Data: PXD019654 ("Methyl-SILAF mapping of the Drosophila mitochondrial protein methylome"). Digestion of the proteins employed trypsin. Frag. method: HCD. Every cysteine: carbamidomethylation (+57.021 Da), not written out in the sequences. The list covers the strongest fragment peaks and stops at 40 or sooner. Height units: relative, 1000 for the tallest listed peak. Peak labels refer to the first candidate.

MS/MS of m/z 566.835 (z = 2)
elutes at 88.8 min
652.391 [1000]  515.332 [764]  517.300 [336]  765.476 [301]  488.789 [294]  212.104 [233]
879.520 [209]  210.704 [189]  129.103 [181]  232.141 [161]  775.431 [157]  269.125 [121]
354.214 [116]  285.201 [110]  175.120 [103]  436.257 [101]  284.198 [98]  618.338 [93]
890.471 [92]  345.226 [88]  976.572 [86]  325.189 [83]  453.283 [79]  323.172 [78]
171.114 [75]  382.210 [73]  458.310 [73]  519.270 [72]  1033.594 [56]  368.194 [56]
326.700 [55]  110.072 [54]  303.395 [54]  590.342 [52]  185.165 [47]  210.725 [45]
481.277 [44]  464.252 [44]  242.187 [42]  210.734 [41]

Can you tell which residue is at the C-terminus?
Arginine, symbol R.

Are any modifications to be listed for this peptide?
Nope.

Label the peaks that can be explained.
175.120 (y1); 232.141 (y2); 345.226 (y3); 458.310 (y4); 515.332 (y5); 652.391 (y6); 326.700 (y6^2+); 765.476 (y7); 879.520 (y8); 976.572 (y9); 488.789 (y9^2+); 1033.594 (y10); 517.300 (y10^2+); 368.194 (b4); 481.277 (b5); 618.338 (b6); 464.252 (b5-NH3); 129.103 (a2); 453.283 (a5); 590.342 (a6); 171.114 (internal GL); 212.104 (internal PN); 269.125 (internal GPN); 284.198 (internal GLI); 325.189 (internal PNL); 382.210 (internal GPNL); 519.270 (internal PNLHG); 110.072 (imm(H))

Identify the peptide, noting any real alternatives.
VGPNLHGLIGR (99%)

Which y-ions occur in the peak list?
y1, y2, y3, y4, y5, y6, y7, y8, y9 and y10.

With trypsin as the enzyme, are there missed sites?
Missed sites: 0.

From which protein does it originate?
Cytochrome c-2 (Cyt-c-p, P84029), residues 33 to 43.